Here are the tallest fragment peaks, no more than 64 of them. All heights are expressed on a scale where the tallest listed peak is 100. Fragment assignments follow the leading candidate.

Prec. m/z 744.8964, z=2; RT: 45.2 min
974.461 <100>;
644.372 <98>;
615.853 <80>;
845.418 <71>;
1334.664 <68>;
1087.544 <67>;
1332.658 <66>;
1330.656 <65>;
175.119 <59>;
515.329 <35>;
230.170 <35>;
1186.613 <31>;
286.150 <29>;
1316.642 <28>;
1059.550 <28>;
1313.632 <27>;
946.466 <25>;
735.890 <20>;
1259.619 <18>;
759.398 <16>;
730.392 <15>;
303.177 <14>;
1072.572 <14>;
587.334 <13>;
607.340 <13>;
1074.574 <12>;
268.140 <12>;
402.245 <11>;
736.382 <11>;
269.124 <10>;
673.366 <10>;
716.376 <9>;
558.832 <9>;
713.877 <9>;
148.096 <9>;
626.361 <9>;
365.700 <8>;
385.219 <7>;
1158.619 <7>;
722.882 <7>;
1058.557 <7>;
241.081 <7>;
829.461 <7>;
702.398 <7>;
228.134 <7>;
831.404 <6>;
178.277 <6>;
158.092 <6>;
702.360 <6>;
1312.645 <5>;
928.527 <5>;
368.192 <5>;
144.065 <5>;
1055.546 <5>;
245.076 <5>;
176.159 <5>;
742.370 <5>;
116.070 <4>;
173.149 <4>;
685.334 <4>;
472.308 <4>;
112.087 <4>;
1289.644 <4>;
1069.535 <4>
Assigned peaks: y1 (175.119); y2 (303.177); y3 (402.245); y4 (515.329); y5 (644.372); y6 (759.398); y7^2 (558.832); y8^2 (615.853); y9^2 (673.366); b1 (144.065); b4 (730.392); b5 (845.418); b6 (974.461); b7 (1087.544); b8 (1186.613); y1-NH3 (158.092); y2-NH3 (286.150); y3-NH3 (385.219); y5-H2O (626.361); y6-NH3 (742.370); y8-NH3^2 (607.340); b2-H2O (241.081); b7-H2O (1069.535); a1 (116.070); a4 (702.398); a6 (946.466); a7 (1059.550); a8 (1158.619); parent-H2O^2 (735.890); parent-NH3^2 (736.382); int VQ (228.134); int DE (245.076); int NK[+229.1629] (472.308); int DNK[+229.1629] (587.334); int DNK[+229.1629]D (702.360); int NK[+229.1629]DE (716.376); imm R-NH3 (112.087); cleaved tag (230.170)
Match: [+42.0106]-TDNK[+229.1629]DELVQR
Assignment confidence: 99%
Also possible: none in contention
Calculated monoisotopic mass: 1487.7783 Da
Mass error: -0.0 ppm
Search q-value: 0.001

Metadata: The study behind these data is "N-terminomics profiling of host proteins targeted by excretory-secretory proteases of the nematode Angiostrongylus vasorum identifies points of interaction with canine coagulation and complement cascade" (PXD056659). The study covers Canis lupus familiaris and Angiostrongylus vasorum. Sample conditions: material: serum; health: healthy; tmt channels: Angiostrongylus vasorum ESP-treated and PBS control, 5 dogs each; extract: post-polymer N-terminal peptides (TAILS). The digesting enzyme was trypsin. Instrument: Orbitrap Fusion Lumos, HCD.